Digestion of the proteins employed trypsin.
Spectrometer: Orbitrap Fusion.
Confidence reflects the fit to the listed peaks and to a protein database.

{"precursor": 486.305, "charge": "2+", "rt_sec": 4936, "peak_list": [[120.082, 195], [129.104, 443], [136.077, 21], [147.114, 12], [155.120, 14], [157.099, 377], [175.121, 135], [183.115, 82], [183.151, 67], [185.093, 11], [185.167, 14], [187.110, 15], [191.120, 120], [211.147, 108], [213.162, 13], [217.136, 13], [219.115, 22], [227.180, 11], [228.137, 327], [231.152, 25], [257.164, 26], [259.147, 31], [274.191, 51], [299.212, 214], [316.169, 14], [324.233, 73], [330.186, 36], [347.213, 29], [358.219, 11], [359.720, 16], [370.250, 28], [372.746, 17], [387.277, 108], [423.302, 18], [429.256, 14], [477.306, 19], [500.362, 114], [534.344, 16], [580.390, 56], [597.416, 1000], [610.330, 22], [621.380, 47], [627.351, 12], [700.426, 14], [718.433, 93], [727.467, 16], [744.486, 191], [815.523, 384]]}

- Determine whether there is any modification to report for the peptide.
  No.

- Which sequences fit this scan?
  GVAFPLIVR, 0.99

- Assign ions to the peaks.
  597.416 y5, 129.104 a2, 815.523 y7, 157.099 b2, 228.137 b3, 299.212 y5 2+, 120.082 immonium F, 744.486 y6, 175.121 y1, 191.120 int(AF-CO), 500.362 y4, 211.147 int(PL), 387.277 y3, 324.233 int(PLI), 183.151 int(PL-CO), 580.390 y5-NH3, 274.191 y2, 370.250 y3-NH3, 257.164 y2-NH3, 219.115 int(AF), 477.306 parent-H2O 2+, 423.302 int(PLIV), 372.746 y6 2+, 185.167 int(IV-CO), 316.169 int(AFP), 429.256 int(AFPL), 213.162 int(IV), 358.219 int(FPL), 227.180 int(LI)

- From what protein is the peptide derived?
  Endothelial protein C receptor (A0A481AA16), residues 169 to 177 (other genes whose proteins hold it: 9).

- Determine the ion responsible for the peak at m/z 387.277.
  Assignment for m/z 387.277: y3, i.e. the last 3 residues (IVR), charge 1+.

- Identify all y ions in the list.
  y1, y2, y3, y4, y5, y6 and y7.